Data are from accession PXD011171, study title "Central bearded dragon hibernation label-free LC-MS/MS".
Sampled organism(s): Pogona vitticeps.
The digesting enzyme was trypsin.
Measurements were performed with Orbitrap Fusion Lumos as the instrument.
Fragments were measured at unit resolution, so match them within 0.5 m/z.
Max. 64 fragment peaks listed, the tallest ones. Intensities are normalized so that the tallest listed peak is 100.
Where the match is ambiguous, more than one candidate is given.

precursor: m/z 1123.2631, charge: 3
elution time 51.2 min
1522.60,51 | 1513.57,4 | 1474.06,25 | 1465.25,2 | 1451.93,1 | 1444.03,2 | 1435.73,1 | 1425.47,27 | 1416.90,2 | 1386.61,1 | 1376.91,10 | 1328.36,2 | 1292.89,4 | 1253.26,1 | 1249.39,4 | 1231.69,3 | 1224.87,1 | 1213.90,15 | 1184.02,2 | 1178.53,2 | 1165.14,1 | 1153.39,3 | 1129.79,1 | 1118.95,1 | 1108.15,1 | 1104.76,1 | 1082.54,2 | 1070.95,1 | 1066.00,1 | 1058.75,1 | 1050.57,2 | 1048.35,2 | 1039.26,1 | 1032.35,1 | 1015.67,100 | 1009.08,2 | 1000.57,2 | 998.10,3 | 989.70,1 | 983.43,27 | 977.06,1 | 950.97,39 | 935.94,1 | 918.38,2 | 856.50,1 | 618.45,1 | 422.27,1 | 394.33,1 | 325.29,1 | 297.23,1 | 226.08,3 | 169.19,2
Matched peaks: y24++ (1213.90) | y25++ (1249.39) | y26++ (1292.89) | y28++ (1376.91) | y29++ (1425.47) | y29+++ (950.97) | y30++ (1474.06) | y31++ (1522.60) | y31+++ (1015.67) | b3 (226.08) | y31-H2O++ (1513.57) | a13 (1082.54)
Proposed peptide: GAPVPPPPASAPAYTPPSISASSQAPAVARGTIQR (prob. 90%)
Error: -0.3 ppm; Organism: Pogona vitticeps; Observed mass: 3366.767 Da; Order not fixed by the main ion series: G1-P3, P8-A9, P12-R35